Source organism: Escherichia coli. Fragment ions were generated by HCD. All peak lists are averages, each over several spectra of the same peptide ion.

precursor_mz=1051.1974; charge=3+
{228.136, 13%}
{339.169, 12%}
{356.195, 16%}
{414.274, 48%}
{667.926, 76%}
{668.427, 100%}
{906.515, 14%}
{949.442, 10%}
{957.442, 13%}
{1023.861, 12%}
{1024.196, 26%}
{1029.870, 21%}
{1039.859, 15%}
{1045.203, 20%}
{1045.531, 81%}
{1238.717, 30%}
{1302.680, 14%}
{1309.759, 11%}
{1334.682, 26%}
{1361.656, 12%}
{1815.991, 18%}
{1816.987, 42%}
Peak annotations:
* 414.27 = y4
* 1238.72 = y11
* 1309.76 = y12 +A
* 1334.68 = y23(2+)
* 228.14 = b2 +QV
* 356.20 = b3 +Q
* 957.44 = b16(2+)
* 1302.68 = y23-CH4SO(2+)
* 339.17 = b3-NH3
* 1029.87 = precursor-CH4SO(3+)
* 1045.20 = precursor-H2O(3+)
* 1045.53 = precursor-NH3(3+)
Leading candidate: QVQQPVM(ox)DRYQQHGMAPLTQEQKPVAK - very low; else QVQQPVMDRYQQHGM(ox)APLTQEQKPVAK - very low
Localization is not certain.